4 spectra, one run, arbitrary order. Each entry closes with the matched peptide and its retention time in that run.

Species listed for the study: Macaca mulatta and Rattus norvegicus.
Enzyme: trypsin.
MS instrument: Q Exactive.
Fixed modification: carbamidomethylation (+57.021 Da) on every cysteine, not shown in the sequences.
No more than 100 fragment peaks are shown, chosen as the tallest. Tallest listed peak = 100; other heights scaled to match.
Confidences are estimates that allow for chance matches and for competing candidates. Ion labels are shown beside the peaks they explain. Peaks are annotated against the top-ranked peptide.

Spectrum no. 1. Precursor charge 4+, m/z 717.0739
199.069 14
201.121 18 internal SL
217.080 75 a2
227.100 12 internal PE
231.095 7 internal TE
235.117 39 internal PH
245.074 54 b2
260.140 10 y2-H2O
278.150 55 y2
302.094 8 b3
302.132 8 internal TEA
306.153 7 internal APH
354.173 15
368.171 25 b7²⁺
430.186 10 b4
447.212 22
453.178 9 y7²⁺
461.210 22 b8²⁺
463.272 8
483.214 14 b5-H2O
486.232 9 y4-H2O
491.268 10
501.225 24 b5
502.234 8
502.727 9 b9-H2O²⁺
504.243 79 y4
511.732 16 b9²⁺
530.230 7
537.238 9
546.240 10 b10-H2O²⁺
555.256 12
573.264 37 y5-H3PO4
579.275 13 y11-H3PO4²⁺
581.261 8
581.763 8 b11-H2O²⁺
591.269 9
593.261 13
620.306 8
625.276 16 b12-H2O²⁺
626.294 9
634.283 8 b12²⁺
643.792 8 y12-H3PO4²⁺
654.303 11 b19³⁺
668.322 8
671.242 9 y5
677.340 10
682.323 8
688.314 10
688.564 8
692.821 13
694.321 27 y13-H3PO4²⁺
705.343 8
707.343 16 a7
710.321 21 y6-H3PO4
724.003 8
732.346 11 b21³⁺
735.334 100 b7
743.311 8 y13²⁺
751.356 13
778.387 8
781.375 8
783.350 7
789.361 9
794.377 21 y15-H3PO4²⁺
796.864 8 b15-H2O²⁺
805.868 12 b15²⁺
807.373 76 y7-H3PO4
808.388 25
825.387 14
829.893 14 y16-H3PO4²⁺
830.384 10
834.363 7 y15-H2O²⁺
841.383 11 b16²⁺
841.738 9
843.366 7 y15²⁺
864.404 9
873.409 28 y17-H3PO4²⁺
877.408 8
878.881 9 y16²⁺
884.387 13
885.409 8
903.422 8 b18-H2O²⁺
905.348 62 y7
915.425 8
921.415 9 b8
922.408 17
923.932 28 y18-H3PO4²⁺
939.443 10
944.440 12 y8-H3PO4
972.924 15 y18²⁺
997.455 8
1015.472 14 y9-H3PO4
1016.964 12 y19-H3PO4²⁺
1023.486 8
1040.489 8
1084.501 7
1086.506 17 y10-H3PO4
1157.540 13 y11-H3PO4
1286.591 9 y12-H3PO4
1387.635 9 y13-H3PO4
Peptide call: DEGKAPHWTSASLTEAAAHPHS[+79.9663]PEMK
How sure: 0.99
Retention time: 104.5 min

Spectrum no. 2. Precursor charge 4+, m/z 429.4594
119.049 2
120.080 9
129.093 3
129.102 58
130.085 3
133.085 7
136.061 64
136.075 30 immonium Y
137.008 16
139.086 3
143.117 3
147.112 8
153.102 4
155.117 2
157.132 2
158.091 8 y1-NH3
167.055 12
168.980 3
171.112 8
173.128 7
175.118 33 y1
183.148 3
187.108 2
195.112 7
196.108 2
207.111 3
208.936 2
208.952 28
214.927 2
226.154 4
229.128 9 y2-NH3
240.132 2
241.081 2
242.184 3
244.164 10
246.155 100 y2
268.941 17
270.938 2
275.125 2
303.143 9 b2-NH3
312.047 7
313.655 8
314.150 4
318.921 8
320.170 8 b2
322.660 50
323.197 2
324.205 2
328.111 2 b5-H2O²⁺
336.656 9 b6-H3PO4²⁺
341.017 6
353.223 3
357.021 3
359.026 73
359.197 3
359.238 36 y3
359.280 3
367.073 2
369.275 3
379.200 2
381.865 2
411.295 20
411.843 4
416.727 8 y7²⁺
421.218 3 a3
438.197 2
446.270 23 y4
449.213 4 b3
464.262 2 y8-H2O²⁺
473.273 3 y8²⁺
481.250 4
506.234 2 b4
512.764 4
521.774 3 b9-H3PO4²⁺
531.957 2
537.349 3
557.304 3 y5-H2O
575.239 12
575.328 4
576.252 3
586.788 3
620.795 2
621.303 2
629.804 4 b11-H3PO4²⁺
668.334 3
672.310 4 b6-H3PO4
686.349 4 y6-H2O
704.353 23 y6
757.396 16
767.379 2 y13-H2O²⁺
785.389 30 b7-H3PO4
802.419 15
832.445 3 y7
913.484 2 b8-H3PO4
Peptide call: YREGS[+79.9663]PLKEESLAR
How sure: 0.99
Retention time: 69.0 min

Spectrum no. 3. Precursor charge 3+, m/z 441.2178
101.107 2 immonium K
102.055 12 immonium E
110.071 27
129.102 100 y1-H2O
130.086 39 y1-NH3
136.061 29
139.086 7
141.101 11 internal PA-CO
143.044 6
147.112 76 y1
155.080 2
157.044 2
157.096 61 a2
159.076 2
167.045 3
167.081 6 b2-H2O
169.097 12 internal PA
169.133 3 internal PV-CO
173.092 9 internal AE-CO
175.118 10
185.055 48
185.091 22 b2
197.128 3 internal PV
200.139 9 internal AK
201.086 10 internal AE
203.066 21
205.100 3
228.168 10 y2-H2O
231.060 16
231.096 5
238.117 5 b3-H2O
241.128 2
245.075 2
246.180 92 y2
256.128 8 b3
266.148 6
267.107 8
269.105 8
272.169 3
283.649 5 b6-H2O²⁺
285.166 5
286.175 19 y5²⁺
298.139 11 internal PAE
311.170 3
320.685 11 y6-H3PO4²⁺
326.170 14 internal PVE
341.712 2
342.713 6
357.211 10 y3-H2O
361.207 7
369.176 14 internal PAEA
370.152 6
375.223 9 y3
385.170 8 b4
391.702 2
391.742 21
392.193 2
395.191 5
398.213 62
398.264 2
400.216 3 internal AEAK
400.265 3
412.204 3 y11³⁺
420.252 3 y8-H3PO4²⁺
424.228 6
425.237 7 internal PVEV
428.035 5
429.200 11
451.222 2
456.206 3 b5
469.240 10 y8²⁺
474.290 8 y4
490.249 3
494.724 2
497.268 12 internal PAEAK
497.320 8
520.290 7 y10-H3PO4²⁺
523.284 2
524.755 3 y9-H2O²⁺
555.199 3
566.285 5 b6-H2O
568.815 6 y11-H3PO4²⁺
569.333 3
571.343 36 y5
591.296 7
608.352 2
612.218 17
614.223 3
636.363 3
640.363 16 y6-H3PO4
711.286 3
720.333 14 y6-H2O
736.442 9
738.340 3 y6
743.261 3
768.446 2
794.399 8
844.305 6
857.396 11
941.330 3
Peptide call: SPAEAKS[+79.9663]PVEVK
How sure: 0.99
Probable second peptide in the scan: DDTMHETEDVK/3 at m/z 440.52, with 231.060 is b2, 361.207 is y3, 490.249 is y4, 591.296 is y5, 857.396 is y7
Retention time: 39.1 min

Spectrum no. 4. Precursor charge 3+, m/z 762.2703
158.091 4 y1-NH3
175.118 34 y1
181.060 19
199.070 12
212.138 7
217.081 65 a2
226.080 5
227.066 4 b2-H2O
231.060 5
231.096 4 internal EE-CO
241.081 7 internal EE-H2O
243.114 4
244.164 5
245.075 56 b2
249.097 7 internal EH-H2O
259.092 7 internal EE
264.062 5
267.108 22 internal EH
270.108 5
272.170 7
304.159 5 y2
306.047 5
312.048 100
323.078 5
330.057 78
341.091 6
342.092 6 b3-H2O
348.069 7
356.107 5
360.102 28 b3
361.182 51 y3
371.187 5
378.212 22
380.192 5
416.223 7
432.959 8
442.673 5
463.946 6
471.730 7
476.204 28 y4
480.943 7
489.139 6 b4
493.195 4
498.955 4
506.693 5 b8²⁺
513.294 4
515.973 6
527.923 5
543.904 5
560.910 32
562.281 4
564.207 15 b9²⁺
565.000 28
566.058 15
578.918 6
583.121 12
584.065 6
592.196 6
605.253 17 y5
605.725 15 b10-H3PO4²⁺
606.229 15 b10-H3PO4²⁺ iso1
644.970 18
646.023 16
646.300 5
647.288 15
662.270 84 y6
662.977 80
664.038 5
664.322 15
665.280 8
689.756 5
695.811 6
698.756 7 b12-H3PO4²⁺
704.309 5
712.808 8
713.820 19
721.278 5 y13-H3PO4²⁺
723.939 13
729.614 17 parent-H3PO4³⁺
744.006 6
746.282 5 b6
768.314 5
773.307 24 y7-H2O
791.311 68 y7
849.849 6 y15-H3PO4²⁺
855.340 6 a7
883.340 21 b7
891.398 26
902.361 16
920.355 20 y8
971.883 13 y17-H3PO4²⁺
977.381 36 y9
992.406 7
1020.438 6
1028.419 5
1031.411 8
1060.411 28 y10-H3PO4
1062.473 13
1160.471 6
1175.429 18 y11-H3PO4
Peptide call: DEDEKEHEDT[+79.9663]GEEGEDGER
How sure: 0.99
Retention time: 30.2 min